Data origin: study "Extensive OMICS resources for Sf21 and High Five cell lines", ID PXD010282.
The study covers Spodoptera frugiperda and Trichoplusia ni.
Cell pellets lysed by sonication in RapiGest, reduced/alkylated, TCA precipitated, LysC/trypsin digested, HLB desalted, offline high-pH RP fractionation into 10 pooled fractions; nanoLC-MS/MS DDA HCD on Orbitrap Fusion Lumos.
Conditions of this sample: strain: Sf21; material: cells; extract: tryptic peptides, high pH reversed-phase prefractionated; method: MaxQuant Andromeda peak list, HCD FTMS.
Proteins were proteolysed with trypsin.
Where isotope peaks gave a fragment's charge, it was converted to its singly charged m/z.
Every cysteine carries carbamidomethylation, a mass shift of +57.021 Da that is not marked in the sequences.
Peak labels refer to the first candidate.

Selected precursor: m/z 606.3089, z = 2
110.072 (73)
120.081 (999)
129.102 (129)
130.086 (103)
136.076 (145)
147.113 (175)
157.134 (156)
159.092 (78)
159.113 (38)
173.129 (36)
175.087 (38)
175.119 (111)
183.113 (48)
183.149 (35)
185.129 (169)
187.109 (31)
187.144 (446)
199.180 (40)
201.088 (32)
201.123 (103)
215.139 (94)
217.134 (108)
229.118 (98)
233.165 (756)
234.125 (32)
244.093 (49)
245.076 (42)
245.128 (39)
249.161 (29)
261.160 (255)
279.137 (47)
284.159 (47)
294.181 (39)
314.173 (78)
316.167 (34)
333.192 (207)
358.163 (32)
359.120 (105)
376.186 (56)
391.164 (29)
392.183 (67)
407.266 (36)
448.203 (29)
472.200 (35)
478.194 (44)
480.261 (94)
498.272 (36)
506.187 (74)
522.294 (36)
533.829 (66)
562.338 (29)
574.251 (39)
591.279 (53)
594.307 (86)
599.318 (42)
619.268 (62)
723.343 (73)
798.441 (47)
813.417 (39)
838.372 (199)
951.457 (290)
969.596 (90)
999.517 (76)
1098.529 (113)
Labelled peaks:
- y1 +K, 147.11
- y2 +W, 333.19
- y3 +F, 480.26
- y4 +N, 594.31
- y5 +E, 723.34
- y6 +D, 838.37
- y7 +L, 951.46
- y8 +F, 1098.53
- b2 +IF, 261.16
- y1-18, 129.10
- y1-17, 130.09
- y2-17, 316.17
- a2, 233.17
- int. LD-28, 201.12
- int. LD, 229.12
- int. EN, 244.09
- int. DE, 245.08
- int. LDE, 358.16
- int. DEN, 359.12
- int. FLD, 376.19
- int. ENF, 391.16
- int. DENF, 506.19
- imm(F), 120.08
- imm(W), 159.09
Plausible peptides:
  IFLDENFWK	0.99
Mods: none
Elemental formula: C60H82N12O15
Precursor mass error: +0.8 ppm
Matched intensity: 60%
Backbone bonds with an ion: 8 of 8
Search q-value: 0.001
Measured neutral mass: 1210.603 Da